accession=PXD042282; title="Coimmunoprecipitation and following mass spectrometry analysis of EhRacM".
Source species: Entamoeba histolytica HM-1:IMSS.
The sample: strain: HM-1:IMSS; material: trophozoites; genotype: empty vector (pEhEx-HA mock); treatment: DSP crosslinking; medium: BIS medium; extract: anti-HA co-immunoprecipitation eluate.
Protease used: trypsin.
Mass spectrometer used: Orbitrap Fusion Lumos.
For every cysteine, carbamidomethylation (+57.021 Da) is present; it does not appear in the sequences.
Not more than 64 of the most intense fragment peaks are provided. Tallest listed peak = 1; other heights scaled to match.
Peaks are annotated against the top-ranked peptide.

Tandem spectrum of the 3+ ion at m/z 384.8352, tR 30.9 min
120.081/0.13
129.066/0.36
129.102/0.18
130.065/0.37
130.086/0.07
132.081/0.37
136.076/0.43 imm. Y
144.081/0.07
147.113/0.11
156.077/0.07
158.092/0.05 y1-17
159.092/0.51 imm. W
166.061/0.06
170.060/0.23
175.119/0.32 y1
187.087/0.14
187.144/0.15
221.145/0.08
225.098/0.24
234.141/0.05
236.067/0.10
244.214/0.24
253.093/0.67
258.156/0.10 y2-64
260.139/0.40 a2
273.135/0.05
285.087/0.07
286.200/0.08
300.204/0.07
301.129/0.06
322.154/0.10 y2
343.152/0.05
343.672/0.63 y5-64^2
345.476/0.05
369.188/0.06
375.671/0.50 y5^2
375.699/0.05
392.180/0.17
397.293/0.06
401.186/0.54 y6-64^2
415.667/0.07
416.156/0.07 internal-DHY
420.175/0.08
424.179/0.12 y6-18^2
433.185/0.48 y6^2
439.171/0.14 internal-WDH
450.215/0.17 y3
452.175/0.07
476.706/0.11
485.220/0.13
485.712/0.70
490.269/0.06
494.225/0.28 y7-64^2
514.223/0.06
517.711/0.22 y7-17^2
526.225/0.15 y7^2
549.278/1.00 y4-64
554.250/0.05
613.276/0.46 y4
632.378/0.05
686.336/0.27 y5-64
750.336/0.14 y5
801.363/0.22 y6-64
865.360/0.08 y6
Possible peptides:
  TWDHYQM(ox)R (confidence 99%)
Modified residues: oxidation on M7; Formula: C50H69N15O15S; Calculated monoisotopic mass: 1151.4818 Da; Precursor mass error: +1.7 ppm; Explained intensity: 56%; Backbone bonds with an ion: 7 of 7; Precursor neutral mass: 1151.484 Da